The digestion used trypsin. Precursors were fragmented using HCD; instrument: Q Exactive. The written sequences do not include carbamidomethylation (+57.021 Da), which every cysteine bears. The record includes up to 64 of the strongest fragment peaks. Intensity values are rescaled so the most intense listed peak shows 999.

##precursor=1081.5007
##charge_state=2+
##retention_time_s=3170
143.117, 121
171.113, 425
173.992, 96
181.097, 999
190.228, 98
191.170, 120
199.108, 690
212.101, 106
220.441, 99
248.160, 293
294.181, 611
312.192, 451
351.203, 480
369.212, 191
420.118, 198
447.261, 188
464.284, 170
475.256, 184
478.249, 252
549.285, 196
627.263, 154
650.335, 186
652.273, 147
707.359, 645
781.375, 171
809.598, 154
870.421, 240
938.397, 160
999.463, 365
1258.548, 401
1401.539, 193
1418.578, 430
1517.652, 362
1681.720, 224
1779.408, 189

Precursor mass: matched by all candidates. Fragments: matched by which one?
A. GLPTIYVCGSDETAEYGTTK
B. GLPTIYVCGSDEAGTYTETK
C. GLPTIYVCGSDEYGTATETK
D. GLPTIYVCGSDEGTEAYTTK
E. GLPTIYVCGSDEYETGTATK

The answer is GLPTIYVCGSDEYGTATETK, option C. The b and y ions that match come to 8 for A, 9 for B, 12 for C, 8 for D and 9 for E.

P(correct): 99%
Ion assignments: 181.097 -> internal PT-H2O, 199.108 -> internal PT, 707.359 -> y7, 294.181 -> internal LPT-H2O, 351.203 -> b4-H2O, 312.192 -> internal LPT, 1418.578 -> y13, 171.113 -> b2, 1258.548 -> y12, 999.463 -> y9, 1517.652 -> y14, 248.160 -> y2, 478.249 -> y4, 870.421 -> y8, 420.118 -> internal CGSD, 549.285 -> y5, 1401.539 -> y13-NH3, 369.212 -> b4, 650.335 -> y6, 475.256 -> internal PTIY, 464.284 -> b5-H2O, 143.117 -> a2